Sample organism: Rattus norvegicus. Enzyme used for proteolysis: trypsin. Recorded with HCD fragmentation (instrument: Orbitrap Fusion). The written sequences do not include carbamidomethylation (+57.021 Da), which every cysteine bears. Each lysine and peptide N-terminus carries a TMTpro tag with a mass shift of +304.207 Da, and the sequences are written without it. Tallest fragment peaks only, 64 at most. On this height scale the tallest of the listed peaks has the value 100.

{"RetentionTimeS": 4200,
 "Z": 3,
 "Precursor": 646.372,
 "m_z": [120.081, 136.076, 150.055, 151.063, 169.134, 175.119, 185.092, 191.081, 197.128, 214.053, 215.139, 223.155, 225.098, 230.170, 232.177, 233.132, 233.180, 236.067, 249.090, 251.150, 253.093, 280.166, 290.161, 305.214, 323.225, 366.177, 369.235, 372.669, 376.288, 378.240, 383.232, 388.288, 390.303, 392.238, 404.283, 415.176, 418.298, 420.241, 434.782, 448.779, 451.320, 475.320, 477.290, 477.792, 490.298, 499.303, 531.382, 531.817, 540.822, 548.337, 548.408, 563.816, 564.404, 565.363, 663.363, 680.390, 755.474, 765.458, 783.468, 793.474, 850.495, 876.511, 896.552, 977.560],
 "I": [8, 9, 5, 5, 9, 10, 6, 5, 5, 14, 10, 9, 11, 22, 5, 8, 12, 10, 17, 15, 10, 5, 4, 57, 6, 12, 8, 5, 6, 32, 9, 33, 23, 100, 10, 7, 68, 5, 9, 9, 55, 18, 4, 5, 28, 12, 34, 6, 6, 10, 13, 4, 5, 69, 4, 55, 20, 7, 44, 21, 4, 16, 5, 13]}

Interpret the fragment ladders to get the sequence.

The uncharged mass of the precursor at m/z 646.372 (3+) is 1936.094 Da.

y series, C-terminal end first, starting from the mass of water plus a proton (19.018):
y1 451.320: +432.302 = K(+304.21)
y2 565.363: +114.043 = N
y3 680.390: +115.027 = D
y4 793.474: +113.084 = L/I
Gap between the last y ion and the whole peptide (MH+): 1143.63 = unidentified residues

The b ions, taken from the N-terminus, build up from a proton (1.007):
b1 418.298: +417.291 = L/I with the terminal +304.21
b2 531.382: +113.084 = L/I
b4 783.468: +252.086 = a mass that would fit D + H
b5 896.552: +113.084 = L/I

From b 896.552, y 793.474 and the neutral mass: 248.08 = a mass that would fit M(+15.99) + T

Putting the steps together: LL<252.086>L<248.08>LDNK. This is not a full sequence. Leu and Ile weigh the same, so both are written L.

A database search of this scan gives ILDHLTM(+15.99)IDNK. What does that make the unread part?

252.086 = DH (calculated 252.086)
248.08 = TM(+15.99) (calculated 248.083)
Calculated mass 1936.095 Da; observed 1936.094 Da.

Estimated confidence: 0.99
Fragment ions: 392.238 b(4)++ | 565.363 y(2) | 418.298 b(1) | 305.214 cleaved tag | 680.390 y(3) | 451.320 y(1) | 783.468 b(4) | 531.382 b(2) | 490.298 b(6)-H2O++ | 390.303 a(1) | 793.474 y(4) | 755.474 a(4) | 249.090 internal-TM(+15.99) | 876.511 y(5)-CH4SO | 251.150 internal-HL | 977.560 y(6)-CH4SO | 499.303 b(6)++ | 366.177 internal-LDH | 225.098 internal-DH-CO | 548.337 y(2)-NH3 | 215.139 internal-LT | 253.093 internal-DH | 383.232 b(4)-H2O++ | 448.779 b(5)++ | 223.155 internal-HL-CO | 765.458 b(4)-H2O | 197.128 internal-LT-H2O | 896.552 b(5) | 663.363 y(3)-NH3 | 563.816 b(7)-H2O++